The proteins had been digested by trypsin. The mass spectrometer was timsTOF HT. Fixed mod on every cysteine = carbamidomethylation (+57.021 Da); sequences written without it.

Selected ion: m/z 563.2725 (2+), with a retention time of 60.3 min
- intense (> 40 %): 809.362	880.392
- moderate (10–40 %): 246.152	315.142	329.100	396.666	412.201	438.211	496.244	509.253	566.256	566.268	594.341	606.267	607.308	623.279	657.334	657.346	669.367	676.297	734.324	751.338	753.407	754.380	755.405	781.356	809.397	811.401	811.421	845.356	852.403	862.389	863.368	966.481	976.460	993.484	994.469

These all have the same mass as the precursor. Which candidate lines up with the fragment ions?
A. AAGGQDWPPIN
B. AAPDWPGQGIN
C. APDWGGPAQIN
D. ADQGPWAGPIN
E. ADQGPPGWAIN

E, ADQGPPGWAIN. Series b and y, matched ions: 2 for A, 2 for B, 2 for C, 5 for D and 8 for E.

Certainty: 99%
Fragment ions:
mz,ion
657.334,y6
754.380,y7
811.401,y8
566.256,b6
623.279,b7
809.362,b8
880.392,b9
993.484,b10
862.389,b9-H2O
863.368,b9-NH3
976.460,b10-NH3
781.356,a8
852.403,a9
315.142,internal GWA
438.211,internal PPGW
509.253,internal PPGWA